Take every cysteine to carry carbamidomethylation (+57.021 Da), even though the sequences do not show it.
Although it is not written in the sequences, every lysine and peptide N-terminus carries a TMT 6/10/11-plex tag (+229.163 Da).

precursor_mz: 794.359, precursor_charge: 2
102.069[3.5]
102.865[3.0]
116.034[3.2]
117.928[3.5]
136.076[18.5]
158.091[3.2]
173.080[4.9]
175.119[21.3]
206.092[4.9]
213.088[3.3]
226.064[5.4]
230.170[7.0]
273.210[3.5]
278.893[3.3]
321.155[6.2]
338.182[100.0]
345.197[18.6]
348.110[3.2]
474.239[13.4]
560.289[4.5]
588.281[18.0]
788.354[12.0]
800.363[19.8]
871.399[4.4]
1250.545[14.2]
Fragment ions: y1 +R 175.119, y2 +Y 338.182, y6 788.354, b1 +D 345.197, b2 +E 474.239, b3 +N 588.281, b5 +PD 800.363, b6 +A 871.399, b9 +TYD 1250.545, y1-NH3 158.091, y2-NH3 321.155, a3 560.289, internal-PD 213.088, Y immonium 136.076, tag ion 230.170
Best match: DENPDATYDYR 99%
Chemical formula: C65[13C]4H99N16[15N]O26 | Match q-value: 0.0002 | Precursor neutral mass: 1586.703 Da | Termini: one end was not made by the enzyme

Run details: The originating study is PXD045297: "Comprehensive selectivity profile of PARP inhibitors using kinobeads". Material from Homo sapiens was analysed. Sample details: material: lysate mix of HEK293, K-562, HepG2 cells and placenta; method: kinobeads pull-down, TMT labelled. The digesting enzyme was trypsin.